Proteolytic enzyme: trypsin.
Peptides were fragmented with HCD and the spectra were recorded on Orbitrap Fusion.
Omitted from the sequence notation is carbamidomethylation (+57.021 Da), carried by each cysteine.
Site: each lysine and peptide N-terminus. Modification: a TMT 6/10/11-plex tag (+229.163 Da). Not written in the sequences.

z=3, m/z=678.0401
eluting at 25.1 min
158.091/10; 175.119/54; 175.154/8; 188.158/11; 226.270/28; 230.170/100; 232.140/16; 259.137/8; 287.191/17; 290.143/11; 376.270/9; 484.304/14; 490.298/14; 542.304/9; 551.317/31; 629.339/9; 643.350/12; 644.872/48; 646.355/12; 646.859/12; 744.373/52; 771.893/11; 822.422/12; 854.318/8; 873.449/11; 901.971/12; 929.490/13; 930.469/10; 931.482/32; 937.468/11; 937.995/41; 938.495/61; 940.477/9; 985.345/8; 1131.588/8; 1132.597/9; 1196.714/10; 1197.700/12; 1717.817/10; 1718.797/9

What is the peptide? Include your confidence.
GPSASDKPSQETLTR
How sure: 99%
Close rivals: nothing close

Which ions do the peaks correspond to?
158.091	y1-NH3
175.119	y1
230.170	whole tag
259.137	y2-NH3
287.191	b1
490.298	y4
542.304	b4
551.317	b7 2+
629.339	b5
643.350	b9 2+
644.872	y9 2+
744.373	b6
822.422	b12 2+
873.449	y14 2+
929.490	b14 2+
931.482	y8